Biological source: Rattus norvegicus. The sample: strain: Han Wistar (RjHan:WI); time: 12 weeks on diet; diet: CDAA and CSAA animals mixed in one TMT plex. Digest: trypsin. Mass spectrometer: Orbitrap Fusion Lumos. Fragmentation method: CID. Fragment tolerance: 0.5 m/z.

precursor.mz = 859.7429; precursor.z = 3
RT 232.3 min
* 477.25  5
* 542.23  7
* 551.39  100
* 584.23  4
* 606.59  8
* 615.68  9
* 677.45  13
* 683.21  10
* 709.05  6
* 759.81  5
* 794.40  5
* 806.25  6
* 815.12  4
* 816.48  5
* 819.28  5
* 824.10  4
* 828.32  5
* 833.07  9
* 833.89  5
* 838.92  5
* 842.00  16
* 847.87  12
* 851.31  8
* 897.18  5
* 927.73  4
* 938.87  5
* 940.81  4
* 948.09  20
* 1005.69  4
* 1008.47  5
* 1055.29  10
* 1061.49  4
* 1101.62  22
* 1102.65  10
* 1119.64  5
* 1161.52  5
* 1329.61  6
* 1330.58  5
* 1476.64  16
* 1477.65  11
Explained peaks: {"551.39": "y8^2+", "1101.62": "y8", "948.09": "y14^2+", "1476.64": "b13", "677.45": "y4", "1477.65": "b13 iso1", "1055.29": "y16^2+", "1102.65": "y8 iso1", "683.21": "b7", "615.68": "y9^2+", "833.07": "y12^2+", "606.59": "y3", "1329.61": "b12-18", "709.05": "y10^2+", "477.25": "y2", "1161.52": "b11", "584.23": "b6", "824.10": "y12-18^2+"}
Ranking:
- [+42.0106]-ALNGADVDDFTWEPPTEAETK[+229.1629] (prob. 99%)
Share of listed intensity explained: 68%
Backbone bonds with an ion: 10 of 20
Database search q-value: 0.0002
Source protein: Mammary tumor virus receptor 2, isoform CRA_a (Znrd2, A6HZ96)
Location: 2-22
Residues whose order the peaks leave open: A1-A5, F10-T11, P14-E17, T20-K21